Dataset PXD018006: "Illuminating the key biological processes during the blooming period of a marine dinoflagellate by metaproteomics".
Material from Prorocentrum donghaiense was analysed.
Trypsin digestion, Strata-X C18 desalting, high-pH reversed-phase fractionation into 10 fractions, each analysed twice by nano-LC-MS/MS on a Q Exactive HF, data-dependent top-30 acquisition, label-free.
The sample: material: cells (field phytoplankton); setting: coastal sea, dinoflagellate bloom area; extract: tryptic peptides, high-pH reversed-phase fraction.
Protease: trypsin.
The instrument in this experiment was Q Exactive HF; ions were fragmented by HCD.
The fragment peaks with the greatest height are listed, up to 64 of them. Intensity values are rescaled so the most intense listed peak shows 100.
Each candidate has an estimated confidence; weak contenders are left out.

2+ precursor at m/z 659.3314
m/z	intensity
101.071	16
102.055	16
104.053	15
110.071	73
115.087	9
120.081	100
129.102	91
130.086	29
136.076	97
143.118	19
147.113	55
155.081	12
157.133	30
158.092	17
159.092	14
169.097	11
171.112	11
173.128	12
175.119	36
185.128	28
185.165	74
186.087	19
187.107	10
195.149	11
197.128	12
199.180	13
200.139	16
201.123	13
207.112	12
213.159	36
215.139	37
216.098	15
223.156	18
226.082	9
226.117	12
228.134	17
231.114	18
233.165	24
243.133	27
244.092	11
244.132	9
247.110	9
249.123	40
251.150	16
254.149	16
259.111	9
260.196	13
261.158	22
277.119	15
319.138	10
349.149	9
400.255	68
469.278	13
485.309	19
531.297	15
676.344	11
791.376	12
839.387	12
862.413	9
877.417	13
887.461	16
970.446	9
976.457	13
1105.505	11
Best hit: VLENAMEMPGVK
Reliability: very high
Modifications: none | Elemental formula: C56H96N14O18S2 | Monoisotopic mass: 1316.6468 Da | Error: +1.1 ppm | Protein match: Tetratricopeptide repeat protein 21B (PCOR1329_LOCUS54919, A0ABN9V9T1) | Protein positions: 403-414 | Measured neutral mass: 1316.648 Da | Stretches of unproven order: V1-L2, M6-E7, P9-V11
Peak annotations: 147.113 -> y1, 400.255 -> y4, 531.297 -> y5, 791.376 -> y7, 862.413 -> y8, 976.457 -> y9, 1105.505 -> y10, 213.159 -> b2, 129.102 -> y1-H2O, 130.086 -> y1-NH3, 195.149 -> b2-H2O, 185.165 -> a2, 254.149 -> internal PGV, 102.055 -> imm(E), 104.053 -> imm(M)